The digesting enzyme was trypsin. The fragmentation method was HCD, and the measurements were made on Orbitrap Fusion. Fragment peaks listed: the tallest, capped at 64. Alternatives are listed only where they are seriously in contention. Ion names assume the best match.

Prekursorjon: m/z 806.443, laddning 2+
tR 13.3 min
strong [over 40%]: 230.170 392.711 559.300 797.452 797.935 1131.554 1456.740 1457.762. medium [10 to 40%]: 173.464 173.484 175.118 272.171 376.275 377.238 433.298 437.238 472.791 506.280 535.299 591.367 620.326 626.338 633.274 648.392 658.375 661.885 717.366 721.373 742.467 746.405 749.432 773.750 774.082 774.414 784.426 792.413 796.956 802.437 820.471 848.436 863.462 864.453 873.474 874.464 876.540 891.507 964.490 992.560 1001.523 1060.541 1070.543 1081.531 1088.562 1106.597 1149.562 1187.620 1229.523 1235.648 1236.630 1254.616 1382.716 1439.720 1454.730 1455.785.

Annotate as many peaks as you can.
376.275  y1
433.298  y2
591.367  y4
648.392  y5
749.432  y6
820.471  y7
891.507  y8
992.560  y9
1106.597  y10
1235.648  y11
377.238  b1
506.280  b2
620.326  b3
721.373  b4
792.413  b5
863.462  b6
964.490  b7
1236.630  b11
1060.541  b9-H2O
797.935  parent-NH3²⁺
230.170  tag ion

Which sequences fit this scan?
- [+229.1629]-FENTAATGGTGK[+229.1629] (confidence 0.99)

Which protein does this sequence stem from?
Alpha-1,4 glucan phosphorylase (CHLRE_12g552200v5, A8IYK1), residues 164 to 175; it is shared, with other genes numbering 1.

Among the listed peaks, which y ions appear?
y1, y2, y4, y5, y6, y7, y8, y9, y10 and y11.

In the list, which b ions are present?
b1, b2, b3, b4, b5, b6, b7 and b11.

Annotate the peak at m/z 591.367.
That's y4 at m/z 591.367, in other words the last 4 residues (GTGK), charge 1+.